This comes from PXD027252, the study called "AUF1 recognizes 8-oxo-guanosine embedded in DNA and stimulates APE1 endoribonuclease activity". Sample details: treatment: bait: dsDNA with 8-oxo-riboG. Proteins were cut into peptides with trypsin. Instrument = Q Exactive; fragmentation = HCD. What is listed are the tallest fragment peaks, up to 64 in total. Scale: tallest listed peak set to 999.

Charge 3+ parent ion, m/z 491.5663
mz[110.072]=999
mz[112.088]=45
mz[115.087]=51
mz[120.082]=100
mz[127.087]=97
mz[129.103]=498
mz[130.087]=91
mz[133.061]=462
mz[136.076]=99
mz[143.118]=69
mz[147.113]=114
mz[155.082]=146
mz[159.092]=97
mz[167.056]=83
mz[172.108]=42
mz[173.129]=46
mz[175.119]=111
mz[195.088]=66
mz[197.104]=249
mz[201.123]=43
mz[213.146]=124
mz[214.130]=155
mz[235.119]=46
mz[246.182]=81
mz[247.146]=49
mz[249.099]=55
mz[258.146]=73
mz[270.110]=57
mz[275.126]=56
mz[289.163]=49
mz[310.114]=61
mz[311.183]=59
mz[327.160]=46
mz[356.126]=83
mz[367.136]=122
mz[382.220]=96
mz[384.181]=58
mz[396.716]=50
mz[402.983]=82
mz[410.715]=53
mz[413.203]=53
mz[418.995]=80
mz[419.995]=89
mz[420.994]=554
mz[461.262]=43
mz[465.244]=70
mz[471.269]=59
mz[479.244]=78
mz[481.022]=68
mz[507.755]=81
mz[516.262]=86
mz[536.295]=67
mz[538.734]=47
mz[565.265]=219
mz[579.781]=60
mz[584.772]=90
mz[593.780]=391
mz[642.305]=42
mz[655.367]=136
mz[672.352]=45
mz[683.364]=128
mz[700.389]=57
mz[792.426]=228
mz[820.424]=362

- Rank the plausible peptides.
  GRPAPGFHHGDGPGN, near certain

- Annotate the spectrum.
  133.061 is y1, 214.130 is b2, 311.183 is b3, 382.220 is b4, 536.295 is b6, 683.364 is b7, 820.424 is b8, 410.715 is b8²⁺, 479.244 is b9²⁺, 507.755 is b10²⁺, 565.265 is b11²⁺, 593.780 is b12²⁺, 642.305 is b13²⁺, 270.110 is y3-NH3, 197.104 is b2-NH3, 461.262 is b5-H2O, 584.772 is b12-H2O²⁺, 655.367 is a7, 792.426 is a8, 127.087 is int PG-CO, 155.082 is int PG, 195.088 is int HG, 275.126 is int HH, 310.114 is int HGD, 367.136 is int HGDG, 110.072 is Imm-H, 112.088 is Imm-R-NH3, 120.082 is Imm-F

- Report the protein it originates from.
  Far upstream element-binding protein 1 (FUBP1, Q96AE4), residues 171 to 185.

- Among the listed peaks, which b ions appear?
  b2, b3, b4, b6, b7, b8, b9, b10, b11, b12 and b13.